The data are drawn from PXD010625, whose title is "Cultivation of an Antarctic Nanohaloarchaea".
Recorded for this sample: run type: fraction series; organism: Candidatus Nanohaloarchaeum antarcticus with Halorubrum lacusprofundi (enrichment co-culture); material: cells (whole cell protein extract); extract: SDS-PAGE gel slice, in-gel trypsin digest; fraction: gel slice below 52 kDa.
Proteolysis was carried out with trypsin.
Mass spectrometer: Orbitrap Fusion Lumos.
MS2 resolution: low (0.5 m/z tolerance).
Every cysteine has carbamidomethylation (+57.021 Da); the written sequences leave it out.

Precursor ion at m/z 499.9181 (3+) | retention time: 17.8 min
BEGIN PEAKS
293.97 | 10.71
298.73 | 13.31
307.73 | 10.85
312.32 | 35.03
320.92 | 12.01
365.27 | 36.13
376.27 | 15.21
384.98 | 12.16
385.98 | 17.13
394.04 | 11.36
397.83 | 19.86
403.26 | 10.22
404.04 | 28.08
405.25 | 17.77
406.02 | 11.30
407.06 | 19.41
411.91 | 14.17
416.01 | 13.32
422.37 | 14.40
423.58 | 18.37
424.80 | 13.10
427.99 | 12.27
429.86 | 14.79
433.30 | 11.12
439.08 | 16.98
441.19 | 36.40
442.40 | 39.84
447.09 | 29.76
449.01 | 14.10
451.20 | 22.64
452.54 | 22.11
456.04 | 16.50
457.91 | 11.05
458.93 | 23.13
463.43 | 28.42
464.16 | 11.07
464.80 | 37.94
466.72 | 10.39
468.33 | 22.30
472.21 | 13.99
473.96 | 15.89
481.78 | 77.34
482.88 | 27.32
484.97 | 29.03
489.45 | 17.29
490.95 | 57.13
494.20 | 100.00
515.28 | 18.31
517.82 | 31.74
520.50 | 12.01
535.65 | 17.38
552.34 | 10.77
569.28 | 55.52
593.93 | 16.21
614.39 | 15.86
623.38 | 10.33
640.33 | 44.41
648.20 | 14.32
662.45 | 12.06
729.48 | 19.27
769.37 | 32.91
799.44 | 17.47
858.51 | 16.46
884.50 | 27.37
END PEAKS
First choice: TREKVDEAQEHR
Conf.: confident, 99%
PTMs: none; Formula: C60H100N22O23; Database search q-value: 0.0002; Order not fixed by the main ion series: T1-K4
Ion assignments:
307.73  b5++
312.32  y2
365.27  b6++
429.86  b7++
441.19  y3
494.20  p-H2O+++
515.28  b4
569.28  y4
593.93  b10++
614.39  b5
640.33  y5
662.45  b11++
729.48  b6
769.37  y6
858.51  b7